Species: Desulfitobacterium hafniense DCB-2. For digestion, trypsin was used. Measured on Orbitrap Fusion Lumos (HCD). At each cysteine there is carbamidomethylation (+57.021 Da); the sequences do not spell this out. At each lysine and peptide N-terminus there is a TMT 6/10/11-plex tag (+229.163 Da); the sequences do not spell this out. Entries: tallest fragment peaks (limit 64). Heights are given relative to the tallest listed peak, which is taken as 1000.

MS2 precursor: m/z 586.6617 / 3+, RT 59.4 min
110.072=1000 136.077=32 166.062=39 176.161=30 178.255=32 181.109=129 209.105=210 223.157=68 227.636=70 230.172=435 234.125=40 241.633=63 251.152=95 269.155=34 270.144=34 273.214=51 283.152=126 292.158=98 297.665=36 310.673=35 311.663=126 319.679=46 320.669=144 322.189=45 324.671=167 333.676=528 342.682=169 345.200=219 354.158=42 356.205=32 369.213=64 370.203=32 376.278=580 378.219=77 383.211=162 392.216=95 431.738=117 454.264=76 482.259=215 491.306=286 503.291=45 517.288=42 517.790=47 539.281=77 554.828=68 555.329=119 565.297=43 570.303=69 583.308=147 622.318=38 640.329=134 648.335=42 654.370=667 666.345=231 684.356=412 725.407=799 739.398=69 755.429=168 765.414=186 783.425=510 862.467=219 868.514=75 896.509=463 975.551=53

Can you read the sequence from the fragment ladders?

For precursor m/z 586.6617 and charge 3+: neutral mass 1756.963 Da.

We read the y series from the C-terminus, starting from water plus a proton (19.018):
y1 376.278: +357.260 = K(+229.16)
y2 491.306: +115.028 = D
y3 654.370: +163.064 = Y
y4 725.407: +71.037 = A
y5 862.467: +137.060 = H
y6 975.551: +113.084 = L/I
MH+ exceeds the last y ion by 782.42, corresponding to a gap, left open

In the b series, reading runs from the N-terminus and begins at a proton (1.007):
b1 345.200: +344.193 = D with the terminal +229.16
b2 482.259: +137.059 = H
b3 583.308: +101.049 = T
b4 684.356: +101.048 = T
b5 783.425: +99.069 = V
b6 896.509: +113.084 = L/I

Sequence matched: DHTTVLHAYDK (theoretical mass 1756.951 Da). Note that the steps do not separate L from I.

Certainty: almost certain, 99%
Peak assignments: imm. H at 110.072, imm. Y at 136.077, internal-HA-CO at 181.109, internal-HA at 209.105, internal-LH-CO at 223.157, intact tag at 230.172, b2++ at 241.633, internal-LH at 251.152, b3-H2O++ at 283.152, b3++ at 292.158, internal-LHA at 322.189, b4-H2O++ at 333.676, b4++ at 342.682, b1 at 345.200, y1 at 376.278, b5-H2O++ at 383.211, b5++ at 392.216, y5++ at 431.738, a2 at 454.264, b2 at 482.259, y2 at 491.306, b7++ at 517.288, b7++ isotope at 517.790, b3-H2O at 565.297, b3 at 583.308, y3 at 654.370, b4-H2O at 666.345, b4 at 684.356, y4 at 725.407, a5 at 755.429, b5-H2O at 765.414, b5 at 783.425, y5 at 862.467, a6 at 868.514, b6 at 896.509, y6 at 975.551